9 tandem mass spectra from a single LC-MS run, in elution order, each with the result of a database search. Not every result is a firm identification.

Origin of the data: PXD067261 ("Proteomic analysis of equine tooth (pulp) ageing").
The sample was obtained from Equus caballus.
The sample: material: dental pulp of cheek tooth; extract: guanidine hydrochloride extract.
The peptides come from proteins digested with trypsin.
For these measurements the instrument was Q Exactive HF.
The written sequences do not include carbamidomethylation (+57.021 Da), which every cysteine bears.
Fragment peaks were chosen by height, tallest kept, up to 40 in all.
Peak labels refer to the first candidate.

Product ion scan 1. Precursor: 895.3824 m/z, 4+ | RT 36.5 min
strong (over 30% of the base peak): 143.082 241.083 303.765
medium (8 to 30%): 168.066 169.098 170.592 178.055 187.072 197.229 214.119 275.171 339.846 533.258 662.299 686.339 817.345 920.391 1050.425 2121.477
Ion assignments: 275.171 y3 +GAK | 533.258 y5 +EE | 662.299 y6 +E | 920.391 y8 +EE | 143.082 b2 +AA | 214.119 b3 +A
Proposed sequence: AAAPELKGEEEGEKEEEEGQEEEEEEEEEGAK via the M+2 peak
Confidence in the match: tentative, 50%
Alternative assignments: AAAPELKGEEEGEKEEEEGQ[+0.9840]EEEEEEEEEGAK via the M+1 peak (doubtful, 10%)
Deamidation and a 13C precursor both add about 1 Da.

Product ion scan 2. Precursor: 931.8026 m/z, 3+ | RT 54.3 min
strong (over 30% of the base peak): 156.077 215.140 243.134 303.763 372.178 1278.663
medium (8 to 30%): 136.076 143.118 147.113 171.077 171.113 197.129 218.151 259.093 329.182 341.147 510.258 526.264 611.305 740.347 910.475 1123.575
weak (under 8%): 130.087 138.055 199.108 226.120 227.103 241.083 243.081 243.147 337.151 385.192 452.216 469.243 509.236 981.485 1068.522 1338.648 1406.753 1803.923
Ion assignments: 147.113 y1 +K | 218.151 y2 +A | 510.258 y4 +YE | 611.305 y5 +T | 740.347 y6 +E | 981.485 y8 +LQ | 1068.522 y9 +S | 1278.663 y11 +PL | 1406.753 y12 +K | 1803.923 y16 | 243.134 b2 +LE | 372.178 b3 +E | 130.087 y1-NH3 | 329.182 y3-H2O | 215.140 a2 | 143.118 internal-GL-CO | 171.113 internal-GL | 199.108 internal-PE-CO | 227.103 internal-PE | 241.083 internal-EE-H2O | 243.147 internal-NK | 259.093 internal-EE | 341.147 internal-PEN | 469.243 internal-PENK | 136.076 immonium Y
Proposed sequence: LEEMGLTDVGPENKPLSLQETYEAK via the M+2 peak
Confidence in the match: confident, 99%
Formula: C121H195N29O44S; Share of listed intensity explained: 75%; Bond coverage: 12 of 24; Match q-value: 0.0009; Order taken from the database: L1-E2, M4-V9, G10-N13, P15-L16, L18-Q19, Y22-E23

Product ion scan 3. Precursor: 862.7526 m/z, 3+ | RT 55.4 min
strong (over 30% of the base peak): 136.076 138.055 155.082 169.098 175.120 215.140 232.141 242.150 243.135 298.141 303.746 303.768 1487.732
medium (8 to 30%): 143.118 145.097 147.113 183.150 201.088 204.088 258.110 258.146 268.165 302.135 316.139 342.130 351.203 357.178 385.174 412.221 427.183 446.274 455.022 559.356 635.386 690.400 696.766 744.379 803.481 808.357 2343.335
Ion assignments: 147.113 y1 +K | 446.274 y4 +GNK | 559.356 y5 +L | 690.400 y6 +M | 803.481 y7 +I | 1487.732 y13 | 744.379 y13++ | 243.135 b2 +IE | 427.183 b4-H2O | 215.140 a2 | 298.141 internal-EPA | 302.135 internal-SDV | 342.130 internal-PED | 357.178 internal-VQE
Proposed sequence: IESDVQEPAEPEDDLDIMLGNKK via the M+1 peak
Confidence in the match: fairly confident, 90%
Formula: C109H177N27O43S; Share of listed intensity explained: 35%; Bond coverage: 7 of 22; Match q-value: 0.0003; Order taken from the database: I1-E2, S3-E10, P11-D16, G20-K22

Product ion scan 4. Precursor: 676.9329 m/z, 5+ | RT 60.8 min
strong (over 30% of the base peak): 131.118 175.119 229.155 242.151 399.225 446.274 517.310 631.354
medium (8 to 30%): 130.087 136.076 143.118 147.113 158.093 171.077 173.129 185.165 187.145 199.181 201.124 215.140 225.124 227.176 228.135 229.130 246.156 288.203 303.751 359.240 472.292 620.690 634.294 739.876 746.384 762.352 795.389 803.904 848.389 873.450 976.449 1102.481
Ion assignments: 175.119 y1 +R | 246.156 y2 +A | 359.240 y3 +L | 446.274 y4 +S | 517.310 y5 +A | 631.354 y6 +N | 746.384 y7 +D | 739.876 y13++ | 803.904 y14++ +Q | 242.151 b2 +LQ | 158.093 y1-NH3 | 229.130 y2-NH3 | 795.389 y14-NH3++ | 225.124 b2-NH3 | 173.129 internal-SL-CO | 187.145 internal-TL-CO | 201.124 internal-SL | 215.140 internal-TL | 228.135 internal-VQ
Proposed sequence: LQEEMVQREEAESTLQSFRQDVDNASLAR via the M+1 peak
Confidence in the match: fairly confident, 90%
Formula: C139H227N43O53S; Share of listed intensity explained: 59%; Bond coverage: 10 of 28; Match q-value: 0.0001; Order taken from the database: L1-Q2, E3-L15, S17-V22

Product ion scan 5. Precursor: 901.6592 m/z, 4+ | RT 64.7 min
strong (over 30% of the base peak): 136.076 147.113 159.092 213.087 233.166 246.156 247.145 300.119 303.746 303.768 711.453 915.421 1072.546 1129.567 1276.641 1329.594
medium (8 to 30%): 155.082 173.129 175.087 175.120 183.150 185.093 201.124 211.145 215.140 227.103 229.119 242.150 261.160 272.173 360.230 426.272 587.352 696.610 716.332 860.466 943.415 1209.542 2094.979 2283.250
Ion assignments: 147.113 y1 +K | 587.352 y6 | 860.466 y8 +IC | 1072.546 y10 +PD | 1129.567 y11 +G | 1276.641 y12 +F | 261.160 b2 +LF | 233.166 a2 | 300.119 internal-PDS | 136.076 immonium Y
Proposed sequence: LFPDSLDQTDM[+15.9949]HGDSEYNIMFGPDICGPGTKK via the M+2 peak
Confidence in the match: doubtful, 20%
Alternative assignments: LFPDSLDQTDMHGDSEYNIM[+15.9949]FGPDICGPGTKK via the M+2 peak (doubtful, 20%); LFP[+15.9949]DSLDQTDMHGDSEYNIMFGPDICGPGTKK via the M+2 peak (doubtful, 15%)
The fragments leave the site open.

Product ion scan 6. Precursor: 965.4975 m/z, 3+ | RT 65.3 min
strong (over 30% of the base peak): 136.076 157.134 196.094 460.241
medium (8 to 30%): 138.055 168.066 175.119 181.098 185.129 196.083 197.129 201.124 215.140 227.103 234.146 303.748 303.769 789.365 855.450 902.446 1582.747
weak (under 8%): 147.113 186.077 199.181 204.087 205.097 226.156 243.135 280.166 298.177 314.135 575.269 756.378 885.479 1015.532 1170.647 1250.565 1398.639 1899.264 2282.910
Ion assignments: 147.113 y1 +K | 234.146 y2 +S | 460.241 y4 +PE | 575.269 y5 +D | 789.365 y7 +DV | 902.446 y8 +I | 1015.532 y9 +L | 185.129 b2 +IA | 157.134 a2 | 201.124 internal-TV | 205.097 internal-FG | 227.103 internal-PE | 280.166 internal-PTV-H2O | 298.177 internal-PTV | 314.135 internal-PES | 136.076 immonium Y
Proposed sequence: IAFGGETDEATRYVAPTVLIDVDPESK via the M+1 peak
Confidence in the match: fairly confident, 90%
Formula: C128H201N31O45; Share of listed intensity explained: 54%; Bond coverage: 8 of 26; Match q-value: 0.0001; Order taken from the database: I1-A2, F3-V18, D21-V22, P24-E25

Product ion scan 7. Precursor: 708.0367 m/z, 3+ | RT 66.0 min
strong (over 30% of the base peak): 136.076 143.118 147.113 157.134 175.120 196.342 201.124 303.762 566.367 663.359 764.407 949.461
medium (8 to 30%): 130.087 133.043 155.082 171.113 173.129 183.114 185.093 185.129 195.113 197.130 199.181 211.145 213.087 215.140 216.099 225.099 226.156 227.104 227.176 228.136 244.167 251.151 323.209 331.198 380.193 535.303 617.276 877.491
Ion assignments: 175.120 y1 +R | 535.303 y4 +NVF | 663.359 y6 +GA | 764.407 y7 +T | 877.491 y8 +L | 171.113 b2 +GI | 143.118 a2 | 244.167 a3 | 228.136 internal-IGG | 133.043 immonium C(cam)
Proposed sequence: GITNLCVIGGDGSLTGANVFR via the M+1 peak
Confidence in the match: fairly confident, 90%
Formula: C90H149N27O30S; Share of listed intensity explained: 36%; Bond coverage: 6 of 20; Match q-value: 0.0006; Order taken from the database: G1-I2, T3-S13, G16-A17, N18-F20

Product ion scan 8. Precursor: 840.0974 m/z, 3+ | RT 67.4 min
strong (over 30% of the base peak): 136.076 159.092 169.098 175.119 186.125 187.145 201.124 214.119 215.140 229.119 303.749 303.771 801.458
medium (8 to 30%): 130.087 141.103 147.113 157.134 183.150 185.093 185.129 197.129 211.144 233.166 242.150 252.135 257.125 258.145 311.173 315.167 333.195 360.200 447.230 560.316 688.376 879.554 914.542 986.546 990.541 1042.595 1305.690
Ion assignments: 175.119 y1 +R | 360.200 y3 +GQ | 447.230 y4 +S | 560.316 y5 +L | 688.376 y6 +Q | 801.458 y7 +L | 914.542 y8 +L | 1042.595 y9 +Q
Proposed sequence: EEGGCSLASTPATTLQLLQLSGQR via the M+1 peak
Confidence in the match: fairly confident, 90%
Formula: C104H177N31O39S; Share of listed intensity explained: 18%; Bond coverage: 8 of 23; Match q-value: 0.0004; Order taken from the database: E1-L15, G22-Q23

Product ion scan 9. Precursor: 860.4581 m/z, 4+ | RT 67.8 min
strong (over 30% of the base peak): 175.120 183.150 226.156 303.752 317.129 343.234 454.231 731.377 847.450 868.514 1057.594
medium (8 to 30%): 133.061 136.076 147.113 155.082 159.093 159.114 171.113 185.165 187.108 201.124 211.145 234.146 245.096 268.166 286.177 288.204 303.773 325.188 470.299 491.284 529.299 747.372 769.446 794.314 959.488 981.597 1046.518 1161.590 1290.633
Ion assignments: 147.113 y1 +K | 234.146 y2 +S | 491.284 y5 +SAV | 847.450 y8 +NEI | 1057.594 y10 +PI | 529.299 y10++ | 470.299 b4 | 769.446 b7 +VEA | 868.514 b8 +V | 981.597 b9 +I | 1046.518 b19-H2O++ | 185.165 a2 | 325.188 internal-PIN | 454.231 internal-PINE
Proposed sequence: VLKEVEAVIPDHCVFASNTSALPINEISAVSK via the M+1 peak
Confidence in the match: leaning, 80%
Alternative assignments: VLKEVEAVIPDHCVFASN[+0.9840]TSALPINEISAVSK (doubtful, 5%)
Deamidation and a 13C precursor both add about 1 Da.